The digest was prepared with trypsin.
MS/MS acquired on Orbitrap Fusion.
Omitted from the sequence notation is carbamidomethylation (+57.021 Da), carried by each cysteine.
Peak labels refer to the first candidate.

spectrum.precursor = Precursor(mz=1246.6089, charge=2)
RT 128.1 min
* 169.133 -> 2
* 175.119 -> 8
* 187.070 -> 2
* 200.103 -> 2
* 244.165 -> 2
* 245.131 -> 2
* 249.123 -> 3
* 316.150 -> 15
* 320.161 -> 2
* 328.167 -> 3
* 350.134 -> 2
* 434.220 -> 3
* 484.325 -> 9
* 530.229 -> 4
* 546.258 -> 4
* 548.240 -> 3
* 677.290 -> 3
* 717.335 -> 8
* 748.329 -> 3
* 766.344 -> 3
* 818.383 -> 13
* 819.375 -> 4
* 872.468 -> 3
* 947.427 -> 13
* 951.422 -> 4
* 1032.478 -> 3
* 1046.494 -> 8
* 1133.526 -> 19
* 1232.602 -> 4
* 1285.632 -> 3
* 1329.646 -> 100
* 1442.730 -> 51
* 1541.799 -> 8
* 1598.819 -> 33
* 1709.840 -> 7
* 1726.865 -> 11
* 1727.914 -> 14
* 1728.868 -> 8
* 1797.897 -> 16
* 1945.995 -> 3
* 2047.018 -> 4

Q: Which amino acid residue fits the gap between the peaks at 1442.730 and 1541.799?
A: Measured gap 99.069 versus residue mass 99.068: a match to valine (V).

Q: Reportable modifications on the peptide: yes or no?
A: No, none.

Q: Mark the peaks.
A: 175.119 -> y1 +R, 434.220 -> y3 +QM, 717.335 -> y6 +GPE, 818.383 -> y7 +T, 947.427 -> y8 +E, 1046.494 -> y9 +V, 1133.526 -> y10 +S, 1232.602 -> y11 +V, 1329.646 -> y12 +P, 1442.730 -> y13 +L, 1541.799 -> y14 +V, 1598.819 -> y15 +G, 1726.865 -> y16 +Q, 316.150 -> b3 +SDL, 548.240 -> b5 +MT, 766.344 -> b7 +FA, 951.422 -> b9 +QG, 1709.840 -> y16-NH3, 530.229 -> b5-H2O, 677.290 -> b6-H2O, 748.329 -> b7-H2O, 1032.478 -> b10-H2O, 200.103 -> internal AQ, 245.131 -> internal LM, 249.123 -> internal TF, 320.161 -> internal TFA

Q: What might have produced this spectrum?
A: SDLMTFAQGVLPVSVETGPEQMR
P(correct): 99%
Other candidates: nothing close

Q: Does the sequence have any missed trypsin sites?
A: No, none.

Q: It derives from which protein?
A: OmpA family protein (SPO1462, Q5LTF2, Ruegeria pomeroyi), residues 39 to 61.

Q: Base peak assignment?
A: The ion y12 accounts for m/z 1329.646: the last 12 residues (PVSVETGPEQMR), charge 1+.

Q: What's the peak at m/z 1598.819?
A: That peak, m/z 1598.819, is y15: the last 15 residues (GVLPVSVETGPEQMR), charge 1+.